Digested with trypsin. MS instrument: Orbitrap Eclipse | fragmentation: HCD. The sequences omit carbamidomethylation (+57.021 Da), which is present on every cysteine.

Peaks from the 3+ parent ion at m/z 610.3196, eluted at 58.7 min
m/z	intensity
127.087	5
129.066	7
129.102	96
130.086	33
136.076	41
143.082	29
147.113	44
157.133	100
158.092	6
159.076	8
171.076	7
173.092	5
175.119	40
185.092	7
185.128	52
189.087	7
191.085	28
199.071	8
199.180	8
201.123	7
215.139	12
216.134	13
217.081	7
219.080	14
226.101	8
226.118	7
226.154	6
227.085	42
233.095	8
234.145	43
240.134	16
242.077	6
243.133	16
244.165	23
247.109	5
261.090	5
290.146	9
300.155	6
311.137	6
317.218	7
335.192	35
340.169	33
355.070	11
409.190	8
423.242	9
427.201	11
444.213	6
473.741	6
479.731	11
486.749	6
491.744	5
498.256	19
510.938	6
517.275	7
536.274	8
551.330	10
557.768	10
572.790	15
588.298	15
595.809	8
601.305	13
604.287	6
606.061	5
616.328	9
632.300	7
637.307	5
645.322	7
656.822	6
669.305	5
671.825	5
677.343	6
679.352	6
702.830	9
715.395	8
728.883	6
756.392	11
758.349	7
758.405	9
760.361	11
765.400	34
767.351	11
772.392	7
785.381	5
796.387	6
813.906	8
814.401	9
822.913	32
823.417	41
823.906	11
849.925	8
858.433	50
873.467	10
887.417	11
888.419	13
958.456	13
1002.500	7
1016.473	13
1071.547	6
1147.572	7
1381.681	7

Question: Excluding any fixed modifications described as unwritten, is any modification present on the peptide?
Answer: Negative.

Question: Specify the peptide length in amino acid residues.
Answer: 16 residues in total.

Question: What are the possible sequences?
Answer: IADGSVKREDIFYTSK 0.99

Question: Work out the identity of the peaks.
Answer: y1 at 147.113 | y2 at 234.145 | y3 at 335.192 | y4 at 498.256 | y5 at 645.322 | y6 at 758.405 | y13 2+ at 765.400 | y14 2+ at 822.913 | y15 2+ at 858.433 | b2 at 185.128 | b3 at 300.155 | b5 at 444.213 | b10 at 1071.547 | b10 2+ at 536.274 | y1-H2O at 129.102 | y1-NH3 at 130.086 | y2-H2O at 216.134 | y13-H2O 2+ at 756.392 | y14-H2O 2+ at 813.906 | y14-NH3 2+ at 814.401 | y15-NH3 2+ at 849.925 | a2 at 157.133 | imm. Y at 136.076 | y14 2+ isotope at 823.417
Probable co-eluting peptide: ALIEMEKQQQDQVDR/3 at m/z 610.97, with y1 at 175.119 | y2 at 290.146 | y4 at 517.275 | y5 at 632.300 | y6 at 760.361 | y7 at 888.419 | y8 at 1016.473